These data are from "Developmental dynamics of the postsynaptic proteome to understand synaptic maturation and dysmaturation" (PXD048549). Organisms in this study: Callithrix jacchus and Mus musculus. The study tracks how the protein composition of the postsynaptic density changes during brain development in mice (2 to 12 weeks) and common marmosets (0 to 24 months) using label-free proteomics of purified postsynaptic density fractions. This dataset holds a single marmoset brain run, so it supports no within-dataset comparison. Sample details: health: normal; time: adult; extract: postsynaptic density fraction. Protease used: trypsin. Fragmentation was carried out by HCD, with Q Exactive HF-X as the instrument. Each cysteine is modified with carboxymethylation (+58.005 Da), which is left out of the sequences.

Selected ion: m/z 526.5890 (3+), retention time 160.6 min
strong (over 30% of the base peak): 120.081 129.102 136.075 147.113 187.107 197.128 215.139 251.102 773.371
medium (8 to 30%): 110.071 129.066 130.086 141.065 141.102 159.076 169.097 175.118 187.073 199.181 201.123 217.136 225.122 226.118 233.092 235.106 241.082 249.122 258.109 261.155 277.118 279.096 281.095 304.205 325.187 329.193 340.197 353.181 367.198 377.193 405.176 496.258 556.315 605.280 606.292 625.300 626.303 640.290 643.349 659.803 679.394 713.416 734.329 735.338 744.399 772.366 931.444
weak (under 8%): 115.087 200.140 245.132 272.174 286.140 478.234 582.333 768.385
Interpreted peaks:
y1: 147.113
y2: 261.155
y5: 640.290
y6: 768.385
y7: 931.444
y1-H2O: 129.102
y1-NH3: 130.086
y10-NH3++: 659.803
b2-H2O: 225.122
b3-H2O: 353.181
a2: 215.139
int QEF: 405.176
imm. F: 120.081
imm. Y: 136.075
First choice: EIQEFYKDTYNK - 90%
Modifications: none; Elemental formula: C72H104N16O24; Cleavages seen: 5 of 11; Protein: CD9 antigen (CD9, A0A8I3W4U1); Location: 120-131; Observed mass: 1576.745 Da